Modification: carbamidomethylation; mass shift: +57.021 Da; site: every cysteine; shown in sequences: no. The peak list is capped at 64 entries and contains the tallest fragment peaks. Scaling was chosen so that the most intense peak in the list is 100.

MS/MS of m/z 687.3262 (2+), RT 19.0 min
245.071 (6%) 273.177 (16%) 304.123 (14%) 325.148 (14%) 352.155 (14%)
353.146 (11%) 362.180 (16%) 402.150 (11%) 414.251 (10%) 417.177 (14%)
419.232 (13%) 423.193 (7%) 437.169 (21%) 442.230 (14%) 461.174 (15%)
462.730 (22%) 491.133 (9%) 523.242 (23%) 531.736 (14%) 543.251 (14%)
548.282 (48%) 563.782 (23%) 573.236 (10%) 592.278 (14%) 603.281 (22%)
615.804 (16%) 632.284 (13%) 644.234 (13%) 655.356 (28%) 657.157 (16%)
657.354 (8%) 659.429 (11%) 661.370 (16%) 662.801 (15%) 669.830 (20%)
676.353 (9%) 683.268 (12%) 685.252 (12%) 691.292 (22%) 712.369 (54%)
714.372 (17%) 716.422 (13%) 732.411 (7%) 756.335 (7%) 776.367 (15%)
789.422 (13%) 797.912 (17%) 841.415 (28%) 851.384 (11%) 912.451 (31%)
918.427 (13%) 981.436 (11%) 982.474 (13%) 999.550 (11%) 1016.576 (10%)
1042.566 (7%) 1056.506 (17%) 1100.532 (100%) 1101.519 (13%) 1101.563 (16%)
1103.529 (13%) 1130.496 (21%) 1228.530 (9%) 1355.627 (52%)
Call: LCTSAEGPSGAAPR
Probability: 90%
Other contenders: none
Modifications: only the fixed ones; Formula: C55H92N18O21S; Calculated mass: 1372.6405 Da; Cleavages seen: 6 of 13; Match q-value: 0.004; Neutral mass: 1372.638 Da; Residues whose order the peaks leave open: L1-C2, T3-S4, P8-G10, A11-R14
Peaks accounted for:
1100.53 → y12
712.37 → y8
912.45 → y10
655.36 → y7
841.42 → y9
982.47 → y11-NH3
414.25 → y4

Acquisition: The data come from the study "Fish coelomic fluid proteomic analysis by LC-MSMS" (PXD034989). For digestion, trypsin was used. Acquired on timsTOF Pro.